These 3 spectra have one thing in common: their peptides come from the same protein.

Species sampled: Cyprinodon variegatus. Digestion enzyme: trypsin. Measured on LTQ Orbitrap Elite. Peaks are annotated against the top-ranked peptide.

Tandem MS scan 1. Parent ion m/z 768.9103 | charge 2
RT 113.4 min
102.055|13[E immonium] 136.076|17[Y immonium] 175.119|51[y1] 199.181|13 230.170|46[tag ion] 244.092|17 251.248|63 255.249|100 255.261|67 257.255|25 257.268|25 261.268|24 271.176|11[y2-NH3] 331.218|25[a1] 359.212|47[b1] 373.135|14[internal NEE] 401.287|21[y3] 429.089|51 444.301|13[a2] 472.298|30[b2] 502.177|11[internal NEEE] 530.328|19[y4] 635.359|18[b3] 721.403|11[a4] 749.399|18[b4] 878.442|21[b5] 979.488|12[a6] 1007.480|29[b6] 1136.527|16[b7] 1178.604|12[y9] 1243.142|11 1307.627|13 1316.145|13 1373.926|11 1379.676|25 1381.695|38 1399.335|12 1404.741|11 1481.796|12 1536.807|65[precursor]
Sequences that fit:
1. [+229.1629]-EIYNEEELLR (prob. 99%)

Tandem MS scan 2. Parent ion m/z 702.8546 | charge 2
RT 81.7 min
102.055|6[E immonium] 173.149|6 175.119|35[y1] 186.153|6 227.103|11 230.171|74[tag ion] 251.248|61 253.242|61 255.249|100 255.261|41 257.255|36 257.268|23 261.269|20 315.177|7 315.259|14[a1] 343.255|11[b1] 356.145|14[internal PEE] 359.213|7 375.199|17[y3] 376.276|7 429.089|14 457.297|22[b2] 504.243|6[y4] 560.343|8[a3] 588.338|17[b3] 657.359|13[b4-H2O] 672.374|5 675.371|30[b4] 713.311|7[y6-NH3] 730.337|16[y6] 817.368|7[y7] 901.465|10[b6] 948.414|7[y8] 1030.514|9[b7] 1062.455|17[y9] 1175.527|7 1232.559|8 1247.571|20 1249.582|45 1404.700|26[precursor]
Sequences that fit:
1. [+229.1629]-LNMSPEEAER (prob. 99%)

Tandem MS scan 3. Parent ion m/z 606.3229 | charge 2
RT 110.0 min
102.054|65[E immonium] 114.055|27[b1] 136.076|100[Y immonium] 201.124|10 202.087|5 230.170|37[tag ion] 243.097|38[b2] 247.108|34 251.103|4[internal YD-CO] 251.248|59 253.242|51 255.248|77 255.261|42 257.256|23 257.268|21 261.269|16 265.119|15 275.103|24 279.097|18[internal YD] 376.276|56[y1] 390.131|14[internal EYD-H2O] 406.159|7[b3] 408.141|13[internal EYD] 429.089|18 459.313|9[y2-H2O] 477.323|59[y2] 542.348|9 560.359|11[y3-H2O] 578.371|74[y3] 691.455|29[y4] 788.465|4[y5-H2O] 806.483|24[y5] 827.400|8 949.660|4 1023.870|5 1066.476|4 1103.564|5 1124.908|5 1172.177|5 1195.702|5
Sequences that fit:
1. [+42.0106]-AEYDLTTK[+229.1629] (prob. 99%)

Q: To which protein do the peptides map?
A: Eukaryotic translation initiation factor 3 subunit E (EIF3E, A0A3Q2E2Y7).

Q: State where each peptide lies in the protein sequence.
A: AEYDLTTK (2-9), EIYNEEELLR (30-39), LNMSPEEAER (361-370).

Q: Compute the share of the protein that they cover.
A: That is 28 of 442 residues, so 6%.